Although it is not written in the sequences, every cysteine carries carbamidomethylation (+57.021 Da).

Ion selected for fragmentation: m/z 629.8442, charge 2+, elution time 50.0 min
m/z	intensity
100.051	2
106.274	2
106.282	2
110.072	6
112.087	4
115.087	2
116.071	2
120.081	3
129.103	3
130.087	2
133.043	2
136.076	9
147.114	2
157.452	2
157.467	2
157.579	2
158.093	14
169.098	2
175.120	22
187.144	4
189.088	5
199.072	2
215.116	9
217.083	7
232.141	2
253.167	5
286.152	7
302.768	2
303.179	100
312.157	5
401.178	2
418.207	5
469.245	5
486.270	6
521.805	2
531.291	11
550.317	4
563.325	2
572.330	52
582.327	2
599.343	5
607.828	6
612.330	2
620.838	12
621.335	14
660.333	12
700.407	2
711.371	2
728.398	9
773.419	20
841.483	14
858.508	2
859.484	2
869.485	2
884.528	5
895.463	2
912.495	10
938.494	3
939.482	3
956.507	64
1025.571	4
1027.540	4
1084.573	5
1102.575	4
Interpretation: DTLRLELDAGR (0.99)
Chemical formula: C52H91N17O19
Calculated monoisotopic mass: 1257.6677 Da
Share of listed intensity explained: 83%
Observed mass: 1257.674 Da
Cleavage: one end was not made by the enzyme
Residues the ladder does not order: L3-R4
Peak annotations: 303.179 is y3+ | 956.507 is b8+ | 572.330 is y10++ | 175.120 is y1+ | 773.419 is y7+ | 841.483 is b7+ | 621.335 is parent-NH3++ | 158.093 is y1-NH3+ | 620.838 is parent-H2O++ | 660.333 is y6+ | 531.291 is y5+ | 912.495 is y8-NH3+ | 215.116 is y2-NH3+ | 728.398 is b6+ | 217.083 is b2+ | 286.152 is y3-NH3+ | 486.270 is b4+ | 1084.573 is b10+ | 189.088 is a2+ | 312.157 is b3-H2O+ | 418.207 is y4+ | 469.245 is b4-NH3+ | 1027.540 is b9+ | 112.087 is immonium R-NH3 | 1025.571 is y9-NH3+ | 939.482 is b8-NH3+ | 938.494 is b8-H2O+ | 711.371 is b6-NH3+ | 521.805 is y9++ | 401.178 is y4-NH3+ | 582.327 is b5-NH3+ | 563.325 is y10-H2O++ | 700.407 is a6+ | 232.141 is y2+ | 199.072 is b2-H2O+

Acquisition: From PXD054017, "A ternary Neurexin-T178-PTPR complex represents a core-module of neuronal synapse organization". Species listed for the study: Mus musculus and Rattus norvegicus. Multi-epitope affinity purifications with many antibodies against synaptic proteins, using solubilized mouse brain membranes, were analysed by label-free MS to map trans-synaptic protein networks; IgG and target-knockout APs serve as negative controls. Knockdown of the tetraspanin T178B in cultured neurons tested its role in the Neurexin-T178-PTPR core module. Digested with trypsin. Precursor fragmentation: HCD.